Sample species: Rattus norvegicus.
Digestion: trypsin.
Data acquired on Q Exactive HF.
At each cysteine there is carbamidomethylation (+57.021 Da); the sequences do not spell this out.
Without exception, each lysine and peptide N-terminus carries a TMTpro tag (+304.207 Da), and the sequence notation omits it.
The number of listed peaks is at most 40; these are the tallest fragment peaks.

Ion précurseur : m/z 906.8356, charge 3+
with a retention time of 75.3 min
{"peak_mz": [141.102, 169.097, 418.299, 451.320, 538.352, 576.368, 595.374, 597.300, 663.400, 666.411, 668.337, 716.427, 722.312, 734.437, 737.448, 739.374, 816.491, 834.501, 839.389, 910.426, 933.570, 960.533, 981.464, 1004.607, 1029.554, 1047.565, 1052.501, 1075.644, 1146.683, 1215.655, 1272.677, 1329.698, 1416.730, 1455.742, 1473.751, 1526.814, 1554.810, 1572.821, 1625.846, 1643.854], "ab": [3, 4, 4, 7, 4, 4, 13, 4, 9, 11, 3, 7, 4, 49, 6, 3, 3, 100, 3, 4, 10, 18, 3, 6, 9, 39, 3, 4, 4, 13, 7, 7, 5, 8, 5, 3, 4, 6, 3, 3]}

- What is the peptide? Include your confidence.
  LSASAPESPAGGSGVAAAVPAAGSK
Confidence: 99%

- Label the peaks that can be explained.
  834.501 is y6, 734.437 is b5, 1047.565 is b8, 960.533 is b7, 595.374 is y3, 1215.655 is b10, 666.411 is y4, 933.570 is y7, 663.400 is b4, 1029.554 is b8-H2O, 1455.742 is b14-H2O, 716.427 is b5-H2O, 1329.698 is b12, 451.320 is y1, 1272.677 is b11, 1572.821 is b15, 1004.607 is y8, 737.448 is y5, 1473.751 is b14, 1416.730 is b13, 418.299 is b1, 538.352 is y2, 169.097 is internal AP, 576.368 is b3, 1146.683 is y10, 1554.810 is b15-H2O, 1075.644 is y9, 1643.854 is b16, 816.491 is y6-H2O, 1625.846 is b16-H2O, 141.102 is internal AP-CO

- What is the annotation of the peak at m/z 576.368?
  The peak at m/z 576.368 is assigned to b3, which represents the first 3 residues (LSA), charge 1+.